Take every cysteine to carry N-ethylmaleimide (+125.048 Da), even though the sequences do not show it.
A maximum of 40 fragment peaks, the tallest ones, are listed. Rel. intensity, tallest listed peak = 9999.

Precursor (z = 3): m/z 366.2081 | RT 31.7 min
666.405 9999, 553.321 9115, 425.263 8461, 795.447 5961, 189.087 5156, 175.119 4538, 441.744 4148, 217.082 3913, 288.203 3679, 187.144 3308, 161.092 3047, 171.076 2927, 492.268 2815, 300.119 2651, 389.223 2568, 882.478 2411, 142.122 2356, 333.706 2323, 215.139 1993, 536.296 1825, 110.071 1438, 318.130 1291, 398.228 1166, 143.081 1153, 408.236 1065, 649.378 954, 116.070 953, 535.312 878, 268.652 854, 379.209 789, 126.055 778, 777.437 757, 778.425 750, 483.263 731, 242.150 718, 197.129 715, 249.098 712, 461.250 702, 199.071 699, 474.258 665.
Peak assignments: y(1) (175.119), y(2) (288.203), y(3) (425.263), y(4) (553.321), y(5) (666.405), y(5) 2+ (333.706), y(6) (795.447), y(6) 2+ (398.228), y(7) (882.478), y(7) 2+ (441.744), y(8) 2+ (492.268), b(2) (215.139), y(3)-NH3 (408.236), y(4)-H2O (535.312), y(4)-NH3 (536.296), y(4)-NH3 2+ (268.652), y(5)-NH3 (649.378), y(6)-H2O (777.437), y(6)-NH3 (778.425), y(6)-H2O 2+ (389.223), y(8)-H2O 2+ (483.263), b(2)-H2O (197.129), a(2) (187.144), internal TS-CO (161.092), internal TS-H2O (171.076), internal TS (189.087), internal SE-H2O (199.071), internal SE (217.082), internal LQ (242.150), internal TSE-H2O (300.119), internal TSE (318.130), internal LQH (379.209), imm H (110.071)
Top hit: ITSELQHLR [very strong]
Precursor error: -1.1 ppm; Share of listed intensity explained: 93%; Bond coverage: 8 of 8; Order not fixed by the main ion series: none

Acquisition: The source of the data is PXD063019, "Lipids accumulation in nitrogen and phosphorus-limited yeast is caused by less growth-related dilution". The study covers Yarrowia lipolytica and Rhodotorula toruloides. Recorded for this sample: strain: IFO0880; material: cells; method: label-free data-dependent acquisition, Orbitrap Fusion Lumos. The proteins underwent trypsin digestion. Fragmentation was carried out by HCD.